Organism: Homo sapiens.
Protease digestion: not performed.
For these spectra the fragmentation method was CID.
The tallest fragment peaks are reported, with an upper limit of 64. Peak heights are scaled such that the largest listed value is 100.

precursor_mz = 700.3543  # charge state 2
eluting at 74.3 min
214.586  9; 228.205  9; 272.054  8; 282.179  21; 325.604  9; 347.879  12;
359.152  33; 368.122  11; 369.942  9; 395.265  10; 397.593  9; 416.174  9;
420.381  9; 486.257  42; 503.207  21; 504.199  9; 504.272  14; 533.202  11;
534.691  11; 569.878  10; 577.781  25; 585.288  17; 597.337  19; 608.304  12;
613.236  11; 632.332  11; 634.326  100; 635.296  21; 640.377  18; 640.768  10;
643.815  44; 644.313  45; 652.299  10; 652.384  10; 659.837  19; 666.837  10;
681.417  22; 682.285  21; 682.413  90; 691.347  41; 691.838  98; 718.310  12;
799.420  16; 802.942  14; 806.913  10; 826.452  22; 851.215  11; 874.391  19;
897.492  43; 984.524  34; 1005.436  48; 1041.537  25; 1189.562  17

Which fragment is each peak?
634.326 -> b13 2+; 691.838 -> precursor-NH3 2+; 682.413 -> b6; 1005.436 -> y10; 644.313 -> y13 2+ M+1; 643.815 -> y13 2+; 897.492 -> b9; 691.347 -> precursor-H2O 2+; 984.524 -> b10; 359.152 -> y3; 1041.537 -> b11; 826.452 -> b8; 503.207 -> y5; 282.179 -> b3; 635.296 -> y13-NH3 2+; 874.391 -> y9; 1189.562 -> y12; 718.310 -> y8; 395.265 -> b4; 416.174 -> y4

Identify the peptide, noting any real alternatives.
LPAIMRSGASGPEN
Confidence in the match: secure, 99%

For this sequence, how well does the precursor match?
A theoretical m/z of 700.3536 puts the error at +1.1 ppm.

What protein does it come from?
Talin-1 (TLN1, Q9Y490), residues 449 to 462.

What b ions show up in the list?
b3, b4, b6, b8, b9, b10, b11 and b13.

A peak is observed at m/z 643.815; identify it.
m/z: 643.815 | Ion: y13 2+ | Description: the last 13 residues (PAIMRSGASGPEN), charge 2+